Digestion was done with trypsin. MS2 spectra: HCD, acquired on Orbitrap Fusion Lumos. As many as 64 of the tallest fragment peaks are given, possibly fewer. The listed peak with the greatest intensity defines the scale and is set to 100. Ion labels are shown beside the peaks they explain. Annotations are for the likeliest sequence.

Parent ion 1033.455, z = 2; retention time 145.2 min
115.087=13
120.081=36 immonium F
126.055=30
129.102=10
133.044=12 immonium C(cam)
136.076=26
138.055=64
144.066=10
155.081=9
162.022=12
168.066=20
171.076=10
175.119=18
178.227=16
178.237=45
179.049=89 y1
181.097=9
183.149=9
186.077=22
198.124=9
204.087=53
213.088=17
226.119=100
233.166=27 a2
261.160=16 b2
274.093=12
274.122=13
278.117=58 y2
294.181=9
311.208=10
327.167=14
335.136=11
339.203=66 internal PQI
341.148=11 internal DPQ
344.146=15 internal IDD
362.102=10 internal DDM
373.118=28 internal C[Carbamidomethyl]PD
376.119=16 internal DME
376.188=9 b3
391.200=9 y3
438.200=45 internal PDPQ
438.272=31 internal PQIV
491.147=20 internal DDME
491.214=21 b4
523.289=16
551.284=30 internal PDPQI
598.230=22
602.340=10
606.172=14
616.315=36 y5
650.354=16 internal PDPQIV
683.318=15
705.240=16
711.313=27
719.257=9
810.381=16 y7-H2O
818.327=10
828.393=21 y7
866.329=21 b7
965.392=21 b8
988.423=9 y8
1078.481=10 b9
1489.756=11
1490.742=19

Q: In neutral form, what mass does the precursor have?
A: First m/z − 1.00728, then × 2: 2064.895 Da.

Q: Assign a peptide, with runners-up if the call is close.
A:
1) FIDDMEDVLC[Carbamidomethyl]PDPQIVC[Carbamidomethyl]	near certain, 99%

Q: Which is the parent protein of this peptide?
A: Collagen alpha-2(VI) chain (COL6A2, P12110), residues 797 to 813.

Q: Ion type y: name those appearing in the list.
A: y1, y2, y3, y5, y7 and y8.

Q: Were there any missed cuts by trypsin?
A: Zero missed sites.